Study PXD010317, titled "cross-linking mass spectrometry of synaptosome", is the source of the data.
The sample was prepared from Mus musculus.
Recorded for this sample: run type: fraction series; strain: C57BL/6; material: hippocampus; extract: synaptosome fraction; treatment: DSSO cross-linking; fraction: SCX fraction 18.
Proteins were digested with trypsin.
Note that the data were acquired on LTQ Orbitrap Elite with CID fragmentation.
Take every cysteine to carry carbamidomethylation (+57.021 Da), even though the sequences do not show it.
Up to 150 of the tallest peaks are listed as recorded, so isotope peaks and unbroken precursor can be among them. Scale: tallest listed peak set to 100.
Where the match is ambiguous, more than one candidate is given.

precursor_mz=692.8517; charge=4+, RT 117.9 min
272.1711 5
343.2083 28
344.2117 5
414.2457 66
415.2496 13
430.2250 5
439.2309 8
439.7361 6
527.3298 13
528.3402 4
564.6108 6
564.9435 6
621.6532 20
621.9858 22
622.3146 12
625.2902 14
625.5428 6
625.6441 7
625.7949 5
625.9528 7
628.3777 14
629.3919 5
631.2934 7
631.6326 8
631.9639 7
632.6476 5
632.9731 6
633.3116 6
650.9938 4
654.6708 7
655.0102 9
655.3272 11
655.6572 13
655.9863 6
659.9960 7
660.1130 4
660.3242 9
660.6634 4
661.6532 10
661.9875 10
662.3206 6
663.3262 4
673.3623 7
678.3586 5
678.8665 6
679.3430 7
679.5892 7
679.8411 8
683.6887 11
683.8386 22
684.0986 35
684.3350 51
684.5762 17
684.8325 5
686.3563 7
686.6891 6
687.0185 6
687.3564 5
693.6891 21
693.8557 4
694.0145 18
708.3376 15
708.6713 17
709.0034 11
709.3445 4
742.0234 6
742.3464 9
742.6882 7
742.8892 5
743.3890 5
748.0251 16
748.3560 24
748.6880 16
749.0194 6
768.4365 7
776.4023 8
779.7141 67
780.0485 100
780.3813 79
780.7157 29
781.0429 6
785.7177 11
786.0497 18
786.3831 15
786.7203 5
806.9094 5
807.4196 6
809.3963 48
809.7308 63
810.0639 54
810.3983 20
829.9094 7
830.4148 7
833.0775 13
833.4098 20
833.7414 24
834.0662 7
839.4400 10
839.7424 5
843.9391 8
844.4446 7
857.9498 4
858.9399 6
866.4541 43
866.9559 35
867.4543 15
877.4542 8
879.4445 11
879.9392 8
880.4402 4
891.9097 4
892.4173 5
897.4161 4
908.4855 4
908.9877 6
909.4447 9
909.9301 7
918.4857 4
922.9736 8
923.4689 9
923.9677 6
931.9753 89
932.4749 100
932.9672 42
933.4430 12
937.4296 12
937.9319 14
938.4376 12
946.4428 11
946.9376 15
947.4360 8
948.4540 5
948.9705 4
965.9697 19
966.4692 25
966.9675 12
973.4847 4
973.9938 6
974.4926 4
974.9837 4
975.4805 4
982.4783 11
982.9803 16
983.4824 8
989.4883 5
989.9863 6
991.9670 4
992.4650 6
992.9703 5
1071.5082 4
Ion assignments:
m/z 272.1711: y(2)
m/z 343.2083: y(3)
m/z 414.2457: y(4)
m/z 527.3298: y(5)
m/z 628.3777: y(6)
m/z 683.6887: y(19)^3+
m/z 891.9097: b(15)^2+
m/z 948.4540: b(16)^2+
m/z 632.6476: b(16)^3+
m/z 991.9670: b(17)^2+
m/z 661.6532: b(17)^3+
m/z 748.0251: b(20)^3+
m/z 785.7177: b(21)^3+
m/z 809.3963: b(22)^3+
m/z 833.0775: b(23)^3+
m/z 768.4365: y(8)-H2O
m/z 678.3586: y(13)-H2O^2+
m/z 678.8665: y(13)-NH3^2+
m/z 742.8892: y(14)-H2O^2+
m/z 806.9094: y(15)-H2O^2+
m/z 625.2902: b(11)-NH3^2+
m/z 982.9803: b(17)-H2O^2+
m/z 923.4689: prec^3+
m/z 430.2250: internal-CRL
m/z 344.2117: y(3) isotope
m/z 415.2496: y(4) isotope
m/z 625.7949: b(11)-NH3^2+ isotope
m/z 661.9875: b(17)^3+ isotope
m/z 662.3206: b(17)^3+ 2nd isotope
m/z 743.3890: y(14)-H2O^2+ isotope
m/z 748.3560: b(20)^3+ isotope
m/z 748.6880: b(20)^3+ 2nd isotope
m/z 749.0194: b(20)^3+ 3rd isotope
m/z 786.0497: b(21)^3+ isotope
m/z 786.3831: b(21)^3+ 2nd isotope
m/z 786.7203: b(21)^3+ 3rd isotope
m/z 809.7308: b(22)^3+ isotope
m/z 810.0639: b(22)^3+ 2nd isotope
m/z 810.3983: b(22)^3+ 3rd isotope
m/z 833.4098: b(23)^3+ isotope
m/z 833.7414: b(23)^3+ 2nd isotope
m/z 892.4173: b(15)^2+ isotope
m/z 983.4824: b(17)-H2O^2+ isotope
m/z 992.4650: b(17)^2+ isotope
m/z 992.9703: b(17)^2+ 2nd isotope
Rank 1: DRYALTFAEAQEACRLSSATIAAPR
Confidence: 0.90
Modified residues: only the fixed ones | Monoisotopic mass: 2767.3712 Da | Intensity explained: 31% | Bond coverage: 9 of 24 | Protein match: Neurocan core protein (Ncan, P55066) | Precursor neutral mass: 2767.378 Da | Residues whose order the peaks leave open: D1-T6, F7-R15, S18-A19, P24-R25